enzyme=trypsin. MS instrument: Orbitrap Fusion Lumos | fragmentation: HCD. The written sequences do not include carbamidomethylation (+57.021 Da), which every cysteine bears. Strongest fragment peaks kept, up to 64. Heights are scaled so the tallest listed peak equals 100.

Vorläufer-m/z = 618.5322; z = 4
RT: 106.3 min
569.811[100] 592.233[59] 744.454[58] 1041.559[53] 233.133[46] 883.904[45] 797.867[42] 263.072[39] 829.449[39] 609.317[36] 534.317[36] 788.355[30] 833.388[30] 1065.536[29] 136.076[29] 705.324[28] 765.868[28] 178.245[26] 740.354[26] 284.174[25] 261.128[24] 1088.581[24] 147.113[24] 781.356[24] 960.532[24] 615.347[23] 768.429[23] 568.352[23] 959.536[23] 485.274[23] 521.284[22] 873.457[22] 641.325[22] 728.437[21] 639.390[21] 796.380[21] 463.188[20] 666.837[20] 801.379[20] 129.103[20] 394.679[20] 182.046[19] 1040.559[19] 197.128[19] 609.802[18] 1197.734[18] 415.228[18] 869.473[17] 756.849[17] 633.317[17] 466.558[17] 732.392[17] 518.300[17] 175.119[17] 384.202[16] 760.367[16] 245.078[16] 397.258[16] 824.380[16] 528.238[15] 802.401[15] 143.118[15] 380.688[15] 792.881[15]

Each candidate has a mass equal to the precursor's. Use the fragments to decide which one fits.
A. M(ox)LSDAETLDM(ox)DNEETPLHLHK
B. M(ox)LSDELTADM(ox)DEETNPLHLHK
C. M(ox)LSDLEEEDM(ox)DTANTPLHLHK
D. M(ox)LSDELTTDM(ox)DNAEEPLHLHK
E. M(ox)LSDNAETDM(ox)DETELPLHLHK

(B)

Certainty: 99%
Fragment annotation:
| m/z | ion |
|---|---|
| 129.103 | y1-H2O |
| 147.113 | y1 |
| 197.128 | b2-CH4SO |
| 233.133 | a2 |
| 261.128 | b2 |
| 284.174 | y2 |
| 397.258 | y3 |
| 463.188 | b4 |
| 534.317 | y4 |
| 592.233 | b5 |
| 609.317 | y10^2 |
| 666.837 | y11^2 |
| 705.324 | b6 |
| 740.354 | y12^2 |
| 744.454 | y6 |
| 765.868 | y13-CH4SO^2 |
| 788.355 | b7-H2O |
| 797.867 | y13^2 |
| 824.380 | y14-H2O^2 |
| 833.388 | y14^2 |
| 883.904 | y15^2 |
| 959.536 | y8 |
| 960.532 | y8 13C |
| 1088.581 | y9 |